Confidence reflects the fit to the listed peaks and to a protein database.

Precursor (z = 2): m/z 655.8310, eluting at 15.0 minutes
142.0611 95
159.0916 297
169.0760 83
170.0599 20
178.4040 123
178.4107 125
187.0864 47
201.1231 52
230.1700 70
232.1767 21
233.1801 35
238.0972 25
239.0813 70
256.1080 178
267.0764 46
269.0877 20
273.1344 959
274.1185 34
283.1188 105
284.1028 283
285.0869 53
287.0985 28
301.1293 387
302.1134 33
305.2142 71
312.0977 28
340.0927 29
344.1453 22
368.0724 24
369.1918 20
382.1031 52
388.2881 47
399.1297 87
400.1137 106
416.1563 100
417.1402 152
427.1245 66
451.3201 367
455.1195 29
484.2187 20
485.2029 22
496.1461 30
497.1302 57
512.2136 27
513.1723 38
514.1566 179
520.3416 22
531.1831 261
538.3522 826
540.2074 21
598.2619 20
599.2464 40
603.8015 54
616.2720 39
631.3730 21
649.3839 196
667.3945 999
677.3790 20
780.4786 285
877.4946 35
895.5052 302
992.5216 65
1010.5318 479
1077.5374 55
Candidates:
- NWDDIESK[TMTpro] (99%)
Modifications: a TMTpro tag on K8
Chemical formula: C51[13C]7H88N12[15N]2O20
Calculated monoisotopic mass: 1309.6475 Da
Precursor mass error: -0.0 ppm
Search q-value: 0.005
Neutral mass: 1309.647 Da
Residues the ladder does not order: N1-W2
Ion assignments: 159.0916 imm W, 273.1344 a2, 274.1185 internal WD-CO, 283.1188 b2-H2O, 284.1028 b2-NH3, 301.1293 b2, 302.1134 internal WD, 305.2142 tag ion, 344.1453 internal DDI, 399.1297 b3-NH3, 416.1563 b3, 417.1402 internal WDD, 451.3201 y1, 513.1723 b4-H2O, 514.1566 b4-NH3, 520.3416 y2-H2O, 531.1831 b4, 538.3522 y2, 649.3839 y3-H2O, 667.3945 y3, 780.4786 y4, 877.4946 y5-H2O, 895.5052 y5, 992.5216 y6-H2O, 1010.5318 y6

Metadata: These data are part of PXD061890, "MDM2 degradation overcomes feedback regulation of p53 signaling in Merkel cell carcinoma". Taxonomy: Homo sapiens. Digestion protease: trypsin. The mass spectrometer used was Orbitrap Fusion Lumos, with HCD as the fragmentation method.